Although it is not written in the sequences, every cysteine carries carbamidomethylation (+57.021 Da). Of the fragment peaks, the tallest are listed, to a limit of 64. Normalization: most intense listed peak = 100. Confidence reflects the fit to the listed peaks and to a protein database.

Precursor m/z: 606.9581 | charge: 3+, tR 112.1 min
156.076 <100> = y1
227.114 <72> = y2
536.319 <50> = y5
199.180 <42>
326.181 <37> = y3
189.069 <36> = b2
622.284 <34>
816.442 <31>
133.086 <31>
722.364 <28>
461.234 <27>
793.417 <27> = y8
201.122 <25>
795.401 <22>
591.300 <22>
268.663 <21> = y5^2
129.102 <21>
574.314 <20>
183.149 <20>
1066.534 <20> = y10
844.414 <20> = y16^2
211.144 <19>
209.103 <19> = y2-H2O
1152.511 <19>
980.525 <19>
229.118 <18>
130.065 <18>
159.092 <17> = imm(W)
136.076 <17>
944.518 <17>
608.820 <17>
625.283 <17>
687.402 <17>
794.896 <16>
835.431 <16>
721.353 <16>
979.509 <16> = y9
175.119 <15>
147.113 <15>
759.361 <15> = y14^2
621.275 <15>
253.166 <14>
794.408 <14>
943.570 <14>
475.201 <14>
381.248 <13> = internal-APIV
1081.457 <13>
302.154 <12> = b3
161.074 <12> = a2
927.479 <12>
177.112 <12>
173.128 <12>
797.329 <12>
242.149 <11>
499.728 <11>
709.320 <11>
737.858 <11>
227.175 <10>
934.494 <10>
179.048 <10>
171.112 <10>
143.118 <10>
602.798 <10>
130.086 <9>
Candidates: {"MGLNAEHSWADAPIVAH": "99%"}
Modified residues: none; Formula: C80H119N23O24S; Monoisotopic mass: 1817.8519 Da; Precursor mass error: +0.3 ppm; Share of listed intensity explained: 37%; Taxon: Homo sapiens; Neutral mass: 1817.852 Da

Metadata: The biological source of the sample is Homo sapiens. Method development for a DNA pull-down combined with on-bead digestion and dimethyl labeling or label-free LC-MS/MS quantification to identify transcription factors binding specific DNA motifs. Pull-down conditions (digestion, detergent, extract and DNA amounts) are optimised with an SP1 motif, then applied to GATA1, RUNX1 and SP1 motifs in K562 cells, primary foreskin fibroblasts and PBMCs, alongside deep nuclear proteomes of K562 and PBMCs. Experimental condition: strain: K562; treatment: none (nuclear proteome); extract: nuclear extract, FASP digest; method: label-free, SAX fractionation; fraction: SAX pH 6. The peptide ions were fragmented by HCD.